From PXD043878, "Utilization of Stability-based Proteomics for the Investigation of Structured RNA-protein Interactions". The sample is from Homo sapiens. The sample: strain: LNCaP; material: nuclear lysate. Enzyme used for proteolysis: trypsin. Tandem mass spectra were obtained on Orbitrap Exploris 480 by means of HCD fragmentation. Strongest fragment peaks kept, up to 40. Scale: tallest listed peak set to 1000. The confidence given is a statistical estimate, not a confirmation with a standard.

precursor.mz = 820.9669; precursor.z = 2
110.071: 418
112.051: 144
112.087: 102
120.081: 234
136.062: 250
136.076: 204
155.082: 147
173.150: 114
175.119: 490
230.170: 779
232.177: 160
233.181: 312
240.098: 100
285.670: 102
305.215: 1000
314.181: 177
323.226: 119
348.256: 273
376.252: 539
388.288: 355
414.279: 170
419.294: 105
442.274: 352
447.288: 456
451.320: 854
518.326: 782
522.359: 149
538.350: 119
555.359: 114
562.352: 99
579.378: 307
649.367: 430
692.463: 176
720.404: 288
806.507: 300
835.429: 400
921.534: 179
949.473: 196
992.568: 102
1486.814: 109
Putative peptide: [+304.2071]-AAAMAN[+0.9840]NLQK[+304.2071] [high, 99%]
Modifications: a TMTpro tag on the N-terminus, deamidation on N6 and a TMTpro tag on K10
Theoretical neutral mass: 1639.9213 Da
Precursor mass error: -1.2 ppm
Intensity explained: 55%
Backbone bonds with an ion: 9 of 9
Protein's organism: Homo sapiens
Identified fragments: y1 at 451.320, y2 at 579.378, y3 at 692.463, y4 at 806.507, y5 at 921.534, y6 at 992.568, b1 at 376.252, b2 at 447.288, b3 at 518.326, b4 at 649.367, b5 at 720.404, b6 at 835.429, b7 at 949.473, y2-NH3 at 562.352, a1 at 348.256, a2 at 419.294, tag ion at 305.215